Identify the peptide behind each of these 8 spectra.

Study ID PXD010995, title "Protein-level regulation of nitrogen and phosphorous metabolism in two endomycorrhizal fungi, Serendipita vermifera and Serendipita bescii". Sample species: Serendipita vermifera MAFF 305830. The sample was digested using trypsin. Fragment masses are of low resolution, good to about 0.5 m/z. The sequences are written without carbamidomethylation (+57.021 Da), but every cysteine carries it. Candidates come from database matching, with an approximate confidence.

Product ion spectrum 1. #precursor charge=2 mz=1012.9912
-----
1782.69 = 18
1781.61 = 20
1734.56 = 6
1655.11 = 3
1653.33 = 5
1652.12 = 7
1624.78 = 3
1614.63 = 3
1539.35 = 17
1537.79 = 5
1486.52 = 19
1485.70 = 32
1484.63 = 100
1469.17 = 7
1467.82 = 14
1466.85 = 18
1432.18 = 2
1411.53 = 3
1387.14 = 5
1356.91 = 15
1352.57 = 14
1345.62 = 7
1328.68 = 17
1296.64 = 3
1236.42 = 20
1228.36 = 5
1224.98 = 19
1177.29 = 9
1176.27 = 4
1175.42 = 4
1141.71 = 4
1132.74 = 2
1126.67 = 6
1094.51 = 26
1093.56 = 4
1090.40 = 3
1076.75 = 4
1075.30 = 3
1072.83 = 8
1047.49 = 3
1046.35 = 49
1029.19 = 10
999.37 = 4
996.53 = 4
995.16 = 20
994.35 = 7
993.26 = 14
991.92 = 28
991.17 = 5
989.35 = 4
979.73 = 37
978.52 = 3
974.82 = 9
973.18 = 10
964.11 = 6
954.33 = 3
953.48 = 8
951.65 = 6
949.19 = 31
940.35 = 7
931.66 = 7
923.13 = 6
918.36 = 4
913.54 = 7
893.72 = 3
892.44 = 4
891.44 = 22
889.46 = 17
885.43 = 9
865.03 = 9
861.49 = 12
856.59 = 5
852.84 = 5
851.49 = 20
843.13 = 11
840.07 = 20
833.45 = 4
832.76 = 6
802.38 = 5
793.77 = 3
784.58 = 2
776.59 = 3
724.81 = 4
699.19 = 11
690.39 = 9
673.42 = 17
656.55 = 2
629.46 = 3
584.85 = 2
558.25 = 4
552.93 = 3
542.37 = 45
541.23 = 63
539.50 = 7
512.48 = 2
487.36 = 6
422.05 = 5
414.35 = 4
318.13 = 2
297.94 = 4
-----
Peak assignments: 541.23 = y5, 979.73 = y9, 1094.51 = y10 +D, 1352.57 = y12 +EE, 949.19 = y17^2, 558.25 = b5, 673.42 = b6 +D, 802.38 = b7 +E, 1046.35 = b9 +ED, 1175.42 = b10 +E, 1484.63 = b13 +PLV, 1781.61 = b16 +PAE, 891.44 = b16^2, 833.45 = y8-NH3, 1047.49 = b9 13C, 1176.27 = b10 13C, 1485.70 = b13 13C, 1782.69 = b16 13C
Plausible peptides:
1) KKDDADEEDEPLVPAEPK: 99%
Precursor error: +4.6 ppm
Intensity explained: 41%
Bond coverage: 9 of 17
Neutral mass: 2023.968 Da

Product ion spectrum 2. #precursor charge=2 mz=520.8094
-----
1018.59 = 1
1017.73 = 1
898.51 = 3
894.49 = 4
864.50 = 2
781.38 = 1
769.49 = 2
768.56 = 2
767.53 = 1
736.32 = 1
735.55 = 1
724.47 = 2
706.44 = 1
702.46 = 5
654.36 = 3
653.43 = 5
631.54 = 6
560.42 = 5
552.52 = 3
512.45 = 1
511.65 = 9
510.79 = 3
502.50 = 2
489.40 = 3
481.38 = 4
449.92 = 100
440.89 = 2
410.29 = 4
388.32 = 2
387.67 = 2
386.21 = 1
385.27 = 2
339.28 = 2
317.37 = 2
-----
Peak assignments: 388.32 = y4, 489.40 = y5 +T, 560.42 = y6 +A, 631.54 = y7 +A, 702.46 = y8 +A, 898.51 = y10 +PV, 449.92 = y10^2, 410.29 = b5, 481.38 = b6 +A, 552.52 = b7 +A, 653.43 = b8 +T, 724.47 = b9 +A, 894.49 = b11 +GL, 511.65 = precursor-H2O^2
Plausible peptides:
1) AAPVAAATAGLK: 99%
Precursor error: +1.6 ppm
Intensity explained: 82%
Bond coverage: 8 of 11
Neutral mass: 1039.604 Da

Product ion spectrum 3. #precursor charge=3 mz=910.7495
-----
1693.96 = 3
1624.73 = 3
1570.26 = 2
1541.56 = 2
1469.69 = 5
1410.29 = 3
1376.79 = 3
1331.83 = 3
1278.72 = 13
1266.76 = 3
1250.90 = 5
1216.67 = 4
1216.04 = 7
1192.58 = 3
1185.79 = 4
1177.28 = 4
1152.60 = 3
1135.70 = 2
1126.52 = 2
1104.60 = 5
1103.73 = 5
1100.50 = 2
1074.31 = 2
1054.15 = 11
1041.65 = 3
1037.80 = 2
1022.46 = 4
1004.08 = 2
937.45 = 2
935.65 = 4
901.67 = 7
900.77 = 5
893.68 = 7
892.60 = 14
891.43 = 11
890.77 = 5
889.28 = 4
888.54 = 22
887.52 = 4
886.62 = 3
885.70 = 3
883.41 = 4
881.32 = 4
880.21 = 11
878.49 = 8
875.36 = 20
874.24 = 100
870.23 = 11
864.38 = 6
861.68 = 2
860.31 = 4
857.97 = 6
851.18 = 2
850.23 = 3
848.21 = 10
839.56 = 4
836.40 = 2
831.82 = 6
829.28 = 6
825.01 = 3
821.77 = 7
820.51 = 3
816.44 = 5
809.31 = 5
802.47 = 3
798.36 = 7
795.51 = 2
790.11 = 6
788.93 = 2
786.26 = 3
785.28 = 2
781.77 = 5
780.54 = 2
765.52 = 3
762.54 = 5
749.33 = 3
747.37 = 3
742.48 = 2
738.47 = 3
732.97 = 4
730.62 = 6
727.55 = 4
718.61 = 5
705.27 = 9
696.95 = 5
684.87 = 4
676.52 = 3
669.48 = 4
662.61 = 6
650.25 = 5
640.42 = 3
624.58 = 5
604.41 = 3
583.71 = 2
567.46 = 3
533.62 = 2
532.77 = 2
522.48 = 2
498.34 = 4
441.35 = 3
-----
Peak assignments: 1022.46 = y9, 747.37 = y14^2, 1054.15 = y20^2, 1216.04 = y24^2, 839.56 = b9, 891.43 = y8-NH3, 880.21 = y17-H2O^2 or y17-NH3^2, 1278.72 = b26^2 or y12
Plausible peptides:
1) AVEPGAVTNDDPASQAGQNPYSDVDGR: 90%
Precursor error: +3.7 ppm
Intensity explained: 11%
Bond coverage: 5 of 26
Neutral mass: 2729.227 Da

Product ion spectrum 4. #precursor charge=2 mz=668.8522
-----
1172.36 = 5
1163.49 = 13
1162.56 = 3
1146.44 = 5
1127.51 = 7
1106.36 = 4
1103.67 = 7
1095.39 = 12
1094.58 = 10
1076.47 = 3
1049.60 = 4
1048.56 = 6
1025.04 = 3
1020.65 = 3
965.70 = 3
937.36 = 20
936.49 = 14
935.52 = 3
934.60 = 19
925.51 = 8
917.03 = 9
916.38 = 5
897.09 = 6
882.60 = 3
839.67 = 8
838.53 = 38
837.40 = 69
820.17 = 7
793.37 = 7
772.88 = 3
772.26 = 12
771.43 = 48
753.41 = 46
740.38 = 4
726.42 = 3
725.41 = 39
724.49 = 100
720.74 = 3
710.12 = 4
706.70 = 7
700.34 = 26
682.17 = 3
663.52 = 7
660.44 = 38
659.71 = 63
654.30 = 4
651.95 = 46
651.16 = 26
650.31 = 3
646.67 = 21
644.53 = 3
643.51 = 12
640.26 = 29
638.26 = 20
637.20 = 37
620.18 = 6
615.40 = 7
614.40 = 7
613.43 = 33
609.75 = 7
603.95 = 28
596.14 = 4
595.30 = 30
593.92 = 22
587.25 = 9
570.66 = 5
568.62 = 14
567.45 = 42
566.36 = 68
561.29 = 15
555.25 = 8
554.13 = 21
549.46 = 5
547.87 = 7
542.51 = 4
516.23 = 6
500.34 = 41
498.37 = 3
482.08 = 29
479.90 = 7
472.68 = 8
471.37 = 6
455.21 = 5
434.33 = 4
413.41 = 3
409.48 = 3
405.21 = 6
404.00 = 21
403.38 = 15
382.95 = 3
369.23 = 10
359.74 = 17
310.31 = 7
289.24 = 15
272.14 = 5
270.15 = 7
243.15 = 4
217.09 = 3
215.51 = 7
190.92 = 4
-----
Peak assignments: 289.24 = y2 +NR, 403.38 = y3 +N, 566.36 = y4 +Y, 637.20 = y5 +A, 724.49 = y6 +S, 837.40 = y7 +L, 936.49 = y8 +V, 217.09 = b2 +TD, 500.34 = b5 +LAV, 613.43 = b6 +L, 700.34 = b7 +S, 771.43 = b8 +A, 934.60 = b9 +Y, 1048.56 = b10 +N, 1162.56 = b11 +N, 272.14 = y2-NH3, 1103.67 = y10-NH3, 595.30 = b6-H2O, 753.41 = b8-H2O, 659.71 = precursor-H2O^2, 596.14 = b6-H2O 13C, 614.40 = b6 13C, 638.26 = y5 13C, 725.41 = y6 13C, 772.26 = b8 13C, 838.53 = y7 13C, 935.52 = b9 13C, 1049.60 = b10 13C
Plausible peptides:
1) TDLAVLSAYNNR: 98%
Precursor error: +8.6 ppm
Intensity explained: 52%
Bond coverage: 9 of 11
Neutral mass: 1335.690 Da

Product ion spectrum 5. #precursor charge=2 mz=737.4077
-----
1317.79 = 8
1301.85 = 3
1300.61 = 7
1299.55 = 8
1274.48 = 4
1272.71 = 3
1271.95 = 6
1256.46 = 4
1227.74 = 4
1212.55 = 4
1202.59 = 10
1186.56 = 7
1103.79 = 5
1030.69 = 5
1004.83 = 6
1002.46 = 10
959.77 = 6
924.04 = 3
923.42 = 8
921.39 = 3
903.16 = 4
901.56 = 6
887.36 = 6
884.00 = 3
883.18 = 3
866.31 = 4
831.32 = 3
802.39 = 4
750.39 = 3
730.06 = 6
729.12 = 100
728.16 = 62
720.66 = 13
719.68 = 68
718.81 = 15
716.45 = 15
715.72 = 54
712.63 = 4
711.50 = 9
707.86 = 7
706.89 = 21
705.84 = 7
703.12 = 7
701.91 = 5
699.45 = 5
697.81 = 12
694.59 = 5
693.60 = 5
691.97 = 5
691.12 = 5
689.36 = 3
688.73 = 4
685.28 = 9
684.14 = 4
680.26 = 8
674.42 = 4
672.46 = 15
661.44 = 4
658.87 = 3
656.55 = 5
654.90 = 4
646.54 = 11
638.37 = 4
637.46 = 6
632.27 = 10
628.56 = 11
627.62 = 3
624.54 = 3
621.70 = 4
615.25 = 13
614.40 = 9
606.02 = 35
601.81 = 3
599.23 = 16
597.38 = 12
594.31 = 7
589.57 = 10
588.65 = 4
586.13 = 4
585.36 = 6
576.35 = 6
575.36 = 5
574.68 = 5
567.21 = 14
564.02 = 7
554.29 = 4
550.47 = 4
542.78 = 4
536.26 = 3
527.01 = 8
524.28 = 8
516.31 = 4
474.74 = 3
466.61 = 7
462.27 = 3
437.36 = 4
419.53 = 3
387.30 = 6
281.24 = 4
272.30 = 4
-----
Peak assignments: 802.39 = y8, 1202.59 = y12, 1317.79 = y13 +D, 672.46 = b6, 1186.56 = b12, 1299.55 = b13 +I, 554.29 = b5-NH3, 711.50 = b7-H2O, 866.31 = b9-NH3, 728.16 = precursor-H2O^2, 712.63 = b7-H2O 13C
Plausible peptides:
1) RDVVTTGPGTTTIR: 99%
Precursor error: +4.2 ppm
Intensity explained: 15%
Bond coverage: 5 of 13
Neutral mass: 1472.801 Da

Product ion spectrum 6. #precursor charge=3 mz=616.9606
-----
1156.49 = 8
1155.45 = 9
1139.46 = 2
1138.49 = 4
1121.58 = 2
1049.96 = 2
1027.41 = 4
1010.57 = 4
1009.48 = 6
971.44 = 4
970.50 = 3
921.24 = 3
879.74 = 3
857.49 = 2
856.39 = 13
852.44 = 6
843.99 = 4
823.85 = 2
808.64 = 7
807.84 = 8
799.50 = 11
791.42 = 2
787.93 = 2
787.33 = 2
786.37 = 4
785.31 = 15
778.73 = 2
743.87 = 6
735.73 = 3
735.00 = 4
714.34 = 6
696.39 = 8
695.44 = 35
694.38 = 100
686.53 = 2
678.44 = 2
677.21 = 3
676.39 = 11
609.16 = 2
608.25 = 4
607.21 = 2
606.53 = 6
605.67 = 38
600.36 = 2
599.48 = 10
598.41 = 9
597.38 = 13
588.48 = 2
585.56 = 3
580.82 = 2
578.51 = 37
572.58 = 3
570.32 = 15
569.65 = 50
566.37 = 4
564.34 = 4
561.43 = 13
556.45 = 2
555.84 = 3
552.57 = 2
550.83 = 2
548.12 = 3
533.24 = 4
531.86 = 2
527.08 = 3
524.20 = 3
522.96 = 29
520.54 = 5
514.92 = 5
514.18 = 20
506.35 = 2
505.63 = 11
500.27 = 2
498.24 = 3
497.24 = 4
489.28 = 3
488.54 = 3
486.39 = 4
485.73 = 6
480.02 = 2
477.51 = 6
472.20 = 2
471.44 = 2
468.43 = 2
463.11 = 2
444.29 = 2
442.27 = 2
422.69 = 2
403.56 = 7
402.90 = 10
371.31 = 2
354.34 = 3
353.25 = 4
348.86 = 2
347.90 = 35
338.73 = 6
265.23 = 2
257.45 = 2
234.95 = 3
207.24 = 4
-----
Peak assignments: 597.38 = y5, 694.38 = y6 +P, 347.90 = y6^2, 497.24 = y9^2 +NGQ, 807.84 = y15^2, 714.34 = b6, 785.31 = b7 +A, 856.39 = b8 +A, 970.50 = b9 +N, 485.73 = b9^2, 1027.41 = b10 +G, 514.18 = b10^2, 1155.45 = b11 +Q, 578.51 = b11^2, 676.39 = y6-H2O, 1009.48 = b10-H2O, 1138.49 = b11-NH3, 505.63 = b10-H2O^2 or b10-NH3^2, 569.65 = b11-H2O^2 or b11-NH3^2, 677.21 = y6-H2O 13C, 695.44 = y6 13C, 786.37 = b7 13C, 857.49 = b8 13C, 1010.57 = b10-H2O 13C, 1139.46 = b11-NH3 13C, 1156.49 = b11 13C
Plausible peptides:
1) AYENHVAANGQPPSHEK: 99%
Precursor error: +2.6 ppm
Intensity explained: 55%
Bond coverage: 8 of 16
Neutral mass: 1847.860 Da

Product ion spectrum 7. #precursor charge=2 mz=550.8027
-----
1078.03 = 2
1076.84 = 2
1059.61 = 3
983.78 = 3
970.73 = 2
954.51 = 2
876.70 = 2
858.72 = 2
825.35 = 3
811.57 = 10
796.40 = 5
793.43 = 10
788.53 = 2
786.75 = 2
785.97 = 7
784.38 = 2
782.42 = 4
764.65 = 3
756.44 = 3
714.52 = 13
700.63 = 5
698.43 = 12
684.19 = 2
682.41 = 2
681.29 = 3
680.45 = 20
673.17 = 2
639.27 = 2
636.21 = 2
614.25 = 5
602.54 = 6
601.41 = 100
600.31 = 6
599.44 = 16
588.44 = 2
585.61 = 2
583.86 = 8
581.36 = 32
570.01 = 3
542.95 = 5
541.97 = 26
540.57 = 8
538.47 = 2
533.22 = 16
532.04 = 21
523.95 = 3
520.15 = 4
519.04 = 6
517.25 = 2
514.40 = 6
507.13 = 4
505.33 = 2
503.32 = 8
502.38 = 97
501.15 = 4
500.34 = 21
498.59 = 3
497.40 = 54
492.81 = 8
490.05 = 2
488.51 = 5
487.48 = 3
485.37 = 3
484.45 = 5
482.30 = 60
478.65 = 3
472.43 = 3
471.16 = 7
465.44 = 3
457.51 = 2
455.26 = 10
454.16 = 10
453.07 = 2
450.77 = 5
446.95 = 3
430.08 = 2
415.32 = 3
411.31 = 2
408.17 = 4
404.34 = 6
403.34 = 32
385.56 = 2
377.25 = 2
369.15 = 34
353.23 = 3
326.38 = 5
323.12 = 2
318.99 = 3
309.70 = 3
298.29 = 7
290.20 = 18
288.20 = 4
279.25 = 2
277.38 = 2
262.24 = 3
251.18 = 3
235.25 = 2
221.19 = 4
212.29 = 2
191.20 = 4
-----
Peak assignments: 290.20 = y2 +DR, 403.34 = y3 +L, 502.38 = y4 +V, 601.41 = y5 +V, 714.52 = y6 +L, 500.34 = b5, 599.44 = b6 +V, 698.43 = b7 +V, 811.57 = b8 +L, 369.15 = b4-H2O, 482.30 = b5-H2O, 581.36 = b6-H2O, 680.45 = b7-H2O, 793.43 = b8-H2O, 288.20 = a3, 541.97 = precursor-H2O^2, 404.34 = y3 13C, 501.15 = b5 13C, 503.32 = y4 13C, 600.31 = b6 13C, 602.54 = y5 13C, 681.29 = b7-H2O 13C
Plausible peptides:
1) EGEALVVLDR: 99%
Precursor error: +3.2 ppm
Intensity explained: 60%
Bond coverage: 5 of 9
Neutral mass: 1099.591 Da

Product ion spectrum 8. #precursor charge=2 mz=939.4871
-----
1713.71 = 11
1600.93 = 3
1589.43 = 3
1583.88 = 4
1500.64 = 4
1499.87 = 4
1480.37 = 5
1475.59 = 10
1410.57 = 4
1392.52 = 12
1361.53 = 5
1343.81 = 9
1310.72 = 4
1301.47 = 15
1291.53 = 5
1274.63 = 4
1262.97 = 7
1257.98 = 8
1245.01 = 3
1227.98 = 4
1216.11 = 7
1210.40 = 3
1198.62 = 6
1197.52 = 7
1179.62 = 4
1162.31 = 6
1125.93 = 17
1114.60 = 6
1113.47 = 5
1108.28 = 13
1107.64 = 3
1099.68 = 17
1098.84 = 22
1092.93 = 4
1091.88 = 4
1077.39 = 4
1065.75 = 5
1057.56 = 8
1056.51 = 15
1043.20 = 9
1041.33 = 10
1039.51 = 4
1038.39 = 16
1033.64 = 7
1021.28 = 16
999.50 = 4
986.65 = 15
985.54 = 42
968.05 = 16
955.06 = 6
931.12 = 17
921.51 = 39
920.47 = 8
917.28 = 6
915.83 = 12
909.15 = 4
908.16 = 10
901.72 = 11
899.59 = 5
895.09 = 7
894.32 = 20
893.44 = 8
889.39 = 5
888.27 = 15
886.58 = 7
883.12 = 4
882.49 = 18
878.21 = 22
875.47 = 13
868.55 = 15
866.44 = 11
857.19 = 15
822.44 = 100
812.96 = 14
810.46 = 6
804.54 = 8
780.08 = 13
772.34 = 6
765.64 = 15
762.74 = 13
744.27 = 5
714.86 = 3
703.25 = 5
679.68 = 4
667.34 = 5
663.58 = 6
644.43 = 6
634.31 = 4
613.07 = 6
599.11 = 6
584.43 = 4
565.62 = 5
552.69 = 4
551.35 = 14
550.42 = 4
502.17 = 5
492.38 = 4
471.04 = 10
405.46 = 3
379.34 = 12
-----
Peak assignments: 379.34 = y3 +TMK, 551.35 = y5 +TA, 765.64 = y7 +TI, 822.44 = y8 +G, 985.54 = y9 +Y, 1098.84 = y10 +L, 1475.59 = y13 +DYV, 883.12 = y16^2 +STT, 893.44 = b8, 1056.51 = b9 +Y, 1113.47 = b10 +G, 1499.87 = b14, 1600.93 = b15 +T, 804.54 = y8-H2O, 1179.62 = y11-H2O, 1343.81 = y12-NH3, 875.47 = b8-H2O, 780.08 = y14-H2O^2 or b7, 986.65 = y9 13C, 1057.56 = b9 13C, 1099.68 = y10 13C
Plausible peptides:
1) LSTTDYVLYGTITATMK: 99%
Precursor error: +5.6 ppm
Intensity explained: 35%
Bond coverage: 9 of 16
Neutral mass: 1876.960 Da